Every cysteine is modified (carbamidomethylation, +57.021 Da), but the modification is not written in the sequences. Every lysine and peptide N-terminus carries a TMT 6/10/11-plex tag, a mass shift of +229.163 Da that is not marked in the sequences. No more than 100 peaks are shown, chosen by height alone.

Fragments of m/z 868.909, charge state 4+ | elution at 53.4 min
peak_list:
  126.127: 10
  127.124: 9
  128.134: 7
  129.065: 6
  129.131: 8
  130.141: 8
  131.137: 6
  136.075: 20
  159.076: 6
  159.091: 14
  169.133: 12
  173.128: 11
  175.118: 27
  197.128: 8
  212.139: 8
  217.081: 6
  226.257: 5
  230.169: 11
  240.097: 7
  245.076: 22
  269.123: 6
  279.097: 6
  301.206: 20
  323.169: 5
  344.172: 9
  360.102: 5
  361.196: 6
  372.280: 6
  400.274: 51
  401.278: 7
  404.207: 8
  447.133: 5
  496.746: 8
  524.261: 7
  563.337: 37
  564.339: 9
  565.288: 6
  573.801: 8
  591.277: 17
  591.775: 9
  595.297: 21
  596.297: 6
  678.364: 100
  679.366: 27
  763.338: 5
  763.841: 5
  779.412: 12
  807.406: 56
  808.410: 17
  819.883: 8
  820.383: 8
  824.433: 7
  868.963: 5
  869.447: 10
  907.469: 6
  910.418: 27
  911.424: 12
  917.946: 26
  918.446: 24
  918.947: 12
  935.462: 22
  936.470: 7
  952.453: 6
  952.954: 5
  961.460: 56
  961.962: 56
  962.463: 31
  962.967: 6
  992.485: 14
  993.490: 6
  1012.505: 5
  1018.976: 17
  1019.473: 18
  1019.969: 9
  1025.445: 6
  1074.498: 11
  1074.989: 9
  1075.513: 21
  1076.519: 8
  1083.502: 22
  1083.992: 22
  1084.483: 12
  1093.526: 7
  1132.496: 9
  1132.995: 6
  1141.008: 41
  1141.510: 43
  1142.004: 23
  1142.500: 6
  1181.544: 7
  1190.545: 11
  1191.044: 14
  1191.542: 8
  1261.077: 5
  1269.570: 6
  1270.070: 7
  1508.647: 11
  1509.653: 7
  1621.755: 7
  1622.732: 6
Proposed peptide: AVYDEQGTVDEDSPVLTQDRDWEAYWR, probability 99%
Chemical formula: C150[13C]4H223N38[15N]O53; Theoretical neutral mass: 3471.6058 Da; Explained intensity: 88%; Bonds covered: 22 of 26; Protein match: DnaJ homolog subfamily C member 9 (DNAJC9, Q8WXX5); Neutral mass: 3471.607 Da; Residues whose order the peaks leave open: P14-V15, T17-D19, W22-E23
Peak identities:
ion	m/z
tag reporter	126.13
tag reporter	127.12
tag reporter	128.13
tag reporter	129.13
tag reporter	130.14
tag reporter	131.14
imm. Y	136.08
internal GT	159.08
imm. W	159.09
internal PV-28	169.13
y1	175.12
internal PV	197.13
internal DE-28	217.08
intact tag	230.17
internal DE	245.08
internal YD	279.10
b1	301.21
y2-17	344.17
internal DED	360.10
y2	361.20
a2	372.28
b2	400.27
b2 13C	401.28
internal DEDS	447.13
y3	524.26
b3	563.34
b3 13C	564.34
y8^2	591.28
y8^2 13C	591.78
y4	595.30
y4 13C	596.30
b4	678.36
b4 13C	679.37
y11^2	763.34
y11^2 13C	763.84
a5	779.41
b5	807.41
b5 13C	808.41
y12^2	819.88
y12^2 13C	820.38
a6	907.47
y6	910.42
y6 13C	911.42
y14^2	917.95
y14^2 13C	918.45
y14^2 13C2	918.95
b6	935.46
b6 13C	936.47
y15-18^2	952.45
y15-18^2 13C	952.95
y15^2	961.46
y15^2 13C	961.96
y15^2 13C2	962.46
y15^2 13C3	962.97
b7	992.49
b7 13C	993.49
y16^2	1018.98
y16^2 13C	1019.47
y16^2 13C2	1019.97
y7	1025.45
y17-18^2	1074.50
b8-18	1075.51
b8-18 13C	1076.52
y17^2	1083.50
b8	1093.53
y18-17^2	1132.50
y18-17^2 13C	1133.00
y18^2	1141.01
y18^2 13C	1141.51
y18^2 13C2	1142.00
y18^2 13C3	1142.50
y8	1181.54
y19^2	1190.55
y19^2 13C	1191.04
y19^2 13C2	1191.54
y21^2	1269.57
y21^2 13C	1270.07
y11-17	1508.65
y11-17 13C	1509.65

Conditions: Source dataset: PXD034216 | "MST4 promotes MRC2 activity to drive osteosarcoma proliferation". Species: Homo sapiens. Sample conditions: strain: SaOS-2; material: osteosarcoma cells; tmt mix: MST4 overexpression and empty vector control, three replicates each. The digesting enzyme was trypsin. Recorded with HCD fragmentation (instrument: Orbitrap Fusion).